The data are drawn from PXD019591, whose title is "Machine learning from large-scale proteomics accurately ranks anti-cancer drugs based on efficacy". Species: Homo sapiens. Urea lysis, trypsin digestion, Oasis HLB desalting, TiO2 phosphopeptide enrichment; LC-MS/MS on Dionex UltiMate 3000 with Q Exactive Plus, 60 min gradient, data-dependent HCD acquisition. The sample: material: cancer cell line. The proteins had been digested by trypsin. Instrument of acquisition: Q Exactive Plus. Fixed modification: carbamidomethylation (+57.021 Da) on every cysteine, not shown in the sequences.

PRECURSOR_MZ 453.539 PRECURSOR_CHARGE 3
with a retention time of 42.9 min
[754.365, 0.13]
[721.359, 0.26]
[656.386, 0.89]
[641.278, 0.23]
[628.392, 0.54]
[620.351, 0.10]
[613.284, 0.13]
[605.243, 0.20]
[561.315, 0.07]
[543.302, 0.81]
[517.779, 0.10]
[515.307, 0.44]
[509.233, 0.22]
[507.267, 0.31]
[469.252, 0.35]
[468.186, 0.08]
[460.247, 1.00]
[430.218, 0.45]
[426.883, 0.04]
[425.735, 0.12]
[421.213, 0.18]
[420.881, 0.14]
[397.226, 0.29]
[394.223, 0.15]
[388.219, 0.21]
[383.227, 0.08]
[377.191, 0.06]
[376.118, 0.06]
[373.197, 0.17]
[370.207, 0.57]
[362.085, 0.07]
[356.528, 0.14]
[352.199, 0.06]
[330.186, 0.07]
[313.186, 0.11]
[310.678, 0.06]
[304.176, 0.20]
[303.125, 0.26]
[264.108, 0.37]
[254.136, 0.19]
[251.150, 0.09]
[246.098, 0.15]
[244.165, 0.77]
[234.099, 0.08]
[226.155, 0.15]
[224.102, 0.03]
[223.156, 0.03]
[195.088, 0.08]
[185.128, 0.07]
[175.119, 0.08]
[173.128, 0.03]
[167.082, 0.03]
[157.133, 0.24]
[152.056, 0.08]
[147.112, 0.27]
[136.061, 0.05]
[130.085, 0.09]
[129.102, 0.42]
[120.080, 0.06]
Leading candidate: RFS[Phospho]GLLHGS[Phospho]PK (0.99)
Modifications: phosphorylation on S3 and phosphorylation on S9 | Chemical formula: C54H89N17O20P2 | Monoisotopic mass: 1357.5945 Da | Share of listed intensity explained: 62% | Cleavages seen: 6 of 10 | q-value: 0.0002 | Source protein: Proline-serine-threonine phosphatase-interacting protein 1 (PSTPIP1, O43586) | Observed mass: 1357.595 Da | Stretches of unproven order: R1-F2, S3-L5, G8-S9
Matched peaks: imm(F) at 120.080; y1-H2O at 129.102; y1-NH3 at 130.085; y1 at 147.112; internal HG at 195.088; internal LH-CO at 223.156; y2-H2O at 226.155; y2 at 244.165; internal LH at 251.150; y5-H3PO4^2+ at 254.136; y5^2+ at 303.125; b2 at 304.176; y6-H3PO4^2+ at 310.678; y3-H3PO4 at 313.186; internal HGS[Phospho] at 362.085; y4-H3PO4 at 370.207; b3-H3PO4 at 373.197; b7-H3PO4^2+ at 397.226; precursor-H3PO4^3+ at 420.881; precursor-H3PO4^3+ iso1 at 421.213; b8-H3PO4^2+ at 425.735; b4-H3PO4 at 430.218; y4 at 468.186; y5-H3PO4 at 507.267; b9-H3PO4^2+ at 509.233; b5-H3PO4 at 543.302; y5 at 605.243; a5 at 613.284; y6-H3PO4 at 620.351; b5 at 641.278; b6-H3PO4 at 656.386; b6 at 754.365